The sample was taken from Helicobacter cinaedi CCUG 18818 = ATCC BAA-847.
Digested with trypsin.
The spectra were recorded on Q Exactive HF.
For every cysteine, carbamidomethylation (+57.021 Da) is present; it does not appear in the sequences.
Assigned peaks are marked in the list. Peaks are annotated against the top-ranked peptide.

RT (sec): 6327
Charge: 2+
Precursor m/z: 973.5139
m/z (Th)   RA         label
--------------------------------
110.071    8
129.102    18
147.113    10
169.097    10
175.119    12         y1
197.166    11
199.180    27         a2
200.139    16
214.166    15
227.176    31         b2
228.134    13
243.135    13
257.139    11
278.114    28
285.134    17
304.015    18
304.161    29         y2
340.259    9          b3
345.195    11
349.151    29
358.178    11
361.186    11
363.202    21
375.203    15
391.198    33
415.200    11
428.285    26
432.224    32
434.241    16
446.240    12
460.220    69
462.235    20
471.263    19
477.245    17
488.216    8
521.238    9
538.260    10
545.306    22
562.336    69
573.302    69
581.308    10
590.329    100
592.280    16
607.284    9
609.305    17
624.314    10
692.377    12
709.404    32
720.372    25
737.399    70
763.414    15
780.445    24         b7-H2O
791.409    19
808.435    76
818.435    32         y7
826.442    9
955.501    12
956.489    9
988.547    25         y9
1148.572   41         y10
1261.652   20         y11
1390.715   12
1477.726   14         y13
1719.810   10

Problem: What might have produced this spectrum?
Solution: ILLESELCGISALKDER
Match probability: 99%

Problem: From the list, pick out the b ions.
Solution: b2 and b3.